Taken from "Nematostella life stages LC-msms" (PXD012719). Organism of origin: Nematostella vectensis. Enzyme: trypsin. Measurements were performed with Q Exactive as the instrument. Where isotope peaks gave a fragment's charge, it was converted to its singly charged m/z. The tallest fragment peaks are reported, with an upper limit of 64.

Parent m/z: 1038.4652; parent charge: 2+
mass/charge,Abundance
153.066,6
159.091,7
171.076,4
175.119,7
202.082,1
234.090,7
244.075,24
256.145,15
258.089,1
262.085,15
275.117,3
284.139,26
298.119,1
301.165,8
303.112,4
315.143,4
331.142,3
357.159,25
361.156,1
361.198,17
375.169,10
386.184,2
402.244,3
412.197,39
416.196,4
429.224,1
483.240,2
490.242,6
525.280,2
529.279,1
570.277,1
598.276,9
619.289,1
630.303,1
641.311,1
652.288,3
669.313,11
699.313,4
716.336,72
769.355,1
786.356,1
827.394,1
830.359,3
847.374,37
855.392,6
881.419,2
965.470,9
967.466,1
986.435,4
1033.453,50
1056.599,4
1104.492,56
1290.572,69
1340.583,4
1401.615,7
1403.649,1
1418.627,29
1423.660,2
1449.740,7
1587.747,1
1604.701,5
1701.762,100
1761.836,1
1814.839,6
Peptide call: C(+57.02)TLPWQWAWMPEEWR [0.99]
Calculated mass: 2074.9182 Da | Explained intensity: 87% | Backbone bonds with an ion: 13 of 14 | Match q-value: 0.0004 | Protein match: Phosphoribosylformylglycinamidine synthase (NEMVEDRAFT_v1g79992, A7RFF5) | Location: 1321-1335 | Organism: Nematostella vectensis | Neutral mass: 2074.916 Da
Interpreted peaks: y12 = 1701.762; y5 = 716.336; y9 = 1290.572; y8 = 1104.492; y7 = 1033.453; PWQ internal = 412.197; y6 = 847.374; y10 = 1418.627; PW internal = 284.139; b3-H2O = 357.159; b2-H2O = 244.075; y2 = 361.198; b2 = 262.085; PW-CO internal = 256.145; PWQWA internal = 669.313; b3 = 375.169; PWQW internal = 598.276; a2 = 234.090; y10-NH3 = 1401.615; y1 = 175.119; immonium W = 159.091; y3 = 490.242; y13 = 1814.839; PWQWAW internal = 855.392; y11 = 1604.701; WQ internal = 315.143; y5-NH3 = 699.313; LPWQ internal = 525.280; QWA internal = 386.184; b6 = 786.356; y4 = 619.289